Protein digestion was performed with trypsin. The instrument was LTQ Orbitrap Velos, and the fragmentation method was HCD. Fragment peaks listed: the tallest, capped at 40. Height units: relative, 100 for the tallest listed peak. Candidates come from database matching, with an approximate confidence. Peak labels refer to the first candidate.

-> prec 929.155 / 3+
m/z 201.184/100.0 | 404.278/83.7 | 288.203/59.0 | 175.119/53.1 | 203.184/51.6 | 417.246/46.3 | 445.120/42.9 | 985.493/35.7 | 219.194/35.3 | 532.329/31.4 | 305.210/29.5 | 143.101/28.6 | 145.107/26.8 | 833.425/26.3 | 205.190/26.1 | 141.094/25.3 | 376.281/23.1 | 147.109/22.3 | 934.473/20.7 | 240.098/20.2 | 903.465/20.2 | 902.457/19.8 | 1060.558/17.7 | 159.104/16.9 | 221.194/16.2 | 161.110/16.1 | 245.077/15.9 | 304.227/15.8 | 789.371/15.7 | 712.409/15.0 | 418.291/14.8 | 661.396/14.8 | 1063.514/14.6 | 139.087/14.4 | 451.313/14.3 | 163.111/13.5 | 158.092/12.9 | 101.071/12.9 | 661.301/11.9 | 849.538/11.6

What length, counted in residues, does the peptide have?
18 residues in total.

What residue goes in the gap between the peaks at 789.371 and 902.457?
Spacing 113.086 -> leucine or isoleucine (L/I), residue mass 113.084.

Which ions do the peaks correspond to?
175.119 (y1); 288.203 (y2); 417.246 (y3); 661.301 (y5); 789.371 (y6); 902.457 (y7); 404.278 (b1); 532.329 (b2); 661.396 (b3); 934.473 (b6); 1063.514 (b7); 158.092 (y1-NH3); 985.493 (y8-CH4SO); 376.281 (a1); 101.071 (Imm-Q); 305.210 (tag ion); 903.465 (y7 isotope)

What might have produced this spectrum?
(itraq8)-VQESADELQK(itraq8)M(ox)LQEDELR [very strong, 99%]

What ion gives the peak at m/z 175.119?
That peak, m/z 175.119, is y1: the last residue (R), charge 1+.